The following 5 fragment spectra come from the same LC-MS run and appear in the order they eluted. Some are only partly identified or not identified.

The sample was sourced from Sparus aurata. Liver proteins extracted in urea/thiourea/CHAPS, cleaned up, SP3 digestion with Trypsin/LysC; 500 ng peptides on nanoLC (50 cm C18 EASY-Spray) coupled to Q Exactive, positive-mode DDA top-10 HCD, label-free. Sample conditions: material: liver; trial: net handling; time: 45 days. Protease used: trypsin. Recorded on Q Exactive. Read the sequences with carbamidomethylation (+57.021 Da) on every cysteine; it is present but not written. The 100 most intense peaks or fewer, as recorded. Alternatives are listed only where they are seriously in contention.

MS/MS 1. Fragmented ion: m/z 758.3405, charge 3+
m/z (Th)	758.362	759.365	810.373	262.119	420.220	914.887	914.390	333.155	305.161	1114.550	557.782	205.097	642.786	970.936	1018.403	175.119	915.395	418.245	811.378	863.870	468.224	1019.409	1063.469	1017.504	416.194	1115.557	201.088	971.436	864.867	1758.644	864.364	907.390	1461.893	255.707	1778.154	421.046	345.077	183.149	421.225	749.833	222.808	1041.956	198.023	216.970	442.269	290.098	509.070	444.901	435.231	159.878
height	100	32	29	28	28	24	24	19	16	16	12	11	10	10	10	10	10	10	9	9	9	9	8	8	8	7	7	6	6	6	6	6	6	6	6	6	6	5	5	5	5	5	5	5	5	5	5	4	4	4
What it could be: {"FGGAITNDVDDRSN[Deamidated]GAFDGSTR": "75%", "FGGAITN[Deamidated]DVDDRSNGAFDGSTR": "10%"}
Same sequence; the site is what is uncertain.
Fragment ions (first sequence):
175.12 → y1
420.22 → y4
810.37 → y8
863.87 → y16 2+
914.39 → y17 2+
970.94 → y18 2+
1063.47 → y21 2+
205.10 → b2
262.12 → b3
333.16 → b4
907.39 → y9-H2O
305.16 → a4
421.23 → y4 iso1
811.38 → y8 iso1
864.36 → y16 2+ iso1
864.87 → y16 2+ iso2
914.89 → y17 2+ iso1
915.40 → y17 2+ iso2
971.44 → y18 2+ iso1

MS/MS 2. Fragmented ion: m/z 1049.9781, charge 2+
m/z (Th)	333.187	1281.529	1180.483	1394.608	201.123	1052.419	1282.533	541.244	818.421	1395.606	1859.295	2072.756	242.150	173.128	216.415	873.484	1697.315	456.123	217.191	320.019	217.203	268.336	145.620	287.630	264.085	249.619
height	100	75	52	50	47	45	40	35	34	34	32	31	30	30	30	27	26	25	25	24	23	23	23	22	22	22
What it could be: {"GALMANFLTQGQVCCN[Deamidated]GTR": "90%"}
PTMs: deamidation on N16; Share of listed intensity explained: 53%
Fragment ions:
333.19 → y3
1052.42 → y9
1180.48 → y10
1281.53 → y11
1394.61 → y12
242.15 → b3
818.42 → b8
541.24 → b6-NH3
1282.53 → y11 iso1
1395.61 → y12 iso1

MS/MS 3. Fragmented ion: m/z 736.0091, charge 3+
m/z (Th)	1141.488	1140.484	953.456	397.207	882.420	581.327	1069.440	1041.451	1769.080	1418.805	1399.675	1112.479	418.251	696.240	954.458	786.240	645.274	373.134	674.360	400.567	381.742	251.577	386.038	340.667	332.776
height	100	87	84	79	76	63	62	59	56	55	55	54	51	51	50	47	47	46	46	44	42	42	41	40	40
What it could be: {"AAEATDDIPYAIAADDAIYSK and a sodium ion in place of a proton (+21.982 Da), position not fixed by the fragments": "40%"}
Fragment ions:
397.21 → y3
581.33 → y5
882.42 → y8
953.46 → y9
696.24 → b7
1069.44 → b10
1140.48 → b11
1041.45 → a10
1112.48 → a11
373.13 → internal AADD
954.46 → y9 iso1
1141.49 → b11 iso1

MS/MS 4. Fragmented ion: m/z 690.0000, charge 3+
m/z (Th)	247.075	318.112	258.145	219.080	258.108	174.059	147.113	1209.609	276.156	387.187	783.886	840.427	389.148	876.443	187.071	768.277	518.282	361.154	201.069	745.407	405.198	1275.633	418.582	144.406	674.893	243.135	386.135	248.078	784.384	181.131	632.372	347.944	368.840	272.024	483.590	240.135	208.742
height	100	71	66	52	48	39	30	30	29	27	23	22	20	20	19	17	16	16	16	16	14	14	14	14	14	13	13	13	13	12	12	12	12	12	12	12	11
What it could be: {"MDAAIEDLNQSLNLLEEK and a sodium ion in place of a proton (+21.982 Da), position not fixed by the fragments": "90%"}
Fragment ions:
147.11 → y1
276.16 → y2
405.20 → y3
518.28 → y4
745.41 → y6
783.89 → y13 2+
840.43 → y14 2+
247.08 → b2
318.11 → b3
389.15 → b4
768.28 → b7
258.15 → y2-H2O
387.19 → y3-H2O
219.08 → a2
361.15 → a4
187.07 → internal DA
243.14 → internal LE
258.11 → internal DAA
248.08 → b2 iso1
784.38 → y13 2+ iso1

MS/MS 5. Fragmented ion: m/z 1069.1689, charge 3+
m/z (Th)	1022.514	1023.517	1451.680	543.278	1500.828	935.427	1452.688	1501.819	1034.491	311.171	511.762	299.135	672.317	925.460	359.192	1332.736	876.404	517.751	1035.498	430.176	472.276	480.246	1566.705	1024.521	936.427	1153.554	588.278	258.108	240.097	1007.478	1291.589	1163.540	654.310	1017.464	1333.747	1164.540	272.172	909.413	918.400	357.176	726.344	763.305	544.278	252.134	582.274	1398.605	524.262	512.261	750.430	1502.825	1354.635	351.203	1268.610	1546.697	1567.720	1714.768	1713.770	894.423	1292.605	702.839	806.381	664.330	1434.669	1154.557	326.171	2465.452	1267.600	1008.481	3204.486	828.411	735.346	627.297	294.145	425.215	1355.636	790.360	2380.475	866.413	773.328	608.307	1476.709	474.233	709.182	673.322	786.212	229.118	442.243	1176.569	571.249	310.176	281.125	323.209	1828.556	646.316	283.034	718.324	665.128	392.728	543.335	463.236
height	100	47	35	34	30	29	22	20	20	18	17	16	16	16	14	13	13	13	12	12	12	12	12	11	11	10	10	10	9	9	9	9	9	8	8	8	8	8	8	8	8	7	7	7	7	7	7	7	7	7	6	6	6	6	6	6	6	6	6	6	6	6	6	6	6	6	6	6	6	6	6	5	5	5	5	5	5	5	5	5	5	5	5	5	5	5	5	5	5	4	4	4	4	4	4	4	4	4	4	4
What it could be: {"NPVNYFAEVEQLAFDP[Oxidation]SNMPPGVEPSPDK picked at isotope +1": "99%"}
PTMs: oxidation on P16; Share of listed intensity explained: 58%
Fragment ions:
359.19 → y3
543.28 → y5
672.32 → y6
828.41 → y8
925.46 → y9
463.24 → y9 2+
1022.51 → y10
511.76 → y10 2+
1153.55 → y11
1267.60 → y12
1354.64 → y13
311.17 → b3
425.22 → b4
588.28 → b5
735.35 → b6
806.38 → b7
935.43 → b8
1034.49 → b9
1163.54 → b10
1291.59 → b11
654.31 → y6-H2O
294.15 → b3-NH3
571.25 → b5-NH3
718.32 → b6-NH3
918.40 → b8-NH3
1017.46 → b9-NH3
3204.49 → prec
229.12 → internal EV
240.10 → internal EQ-H2O
252.13 → internal PPG
258.11 → internal EQ
326.17 → internal VEP
351.20 → internal PPGV
357.18 → internal VEQ
430.18 → internal SNMP
474.23 → internal PVNY
480.25 → internal PPGVE
512.26 → y10 2+ iso1
544.28 → y5 iso1
673.32 → y6 iso1
936.43 → b8 iso1
1023.52 → y10 iso1
1024.52 → y10 iso2
1035.50 → b9 iso1
1154.56 → y11 iso1
1164.54 → b10 iso1
1268.61 → y12 iso1
1355.64 → y13 iso1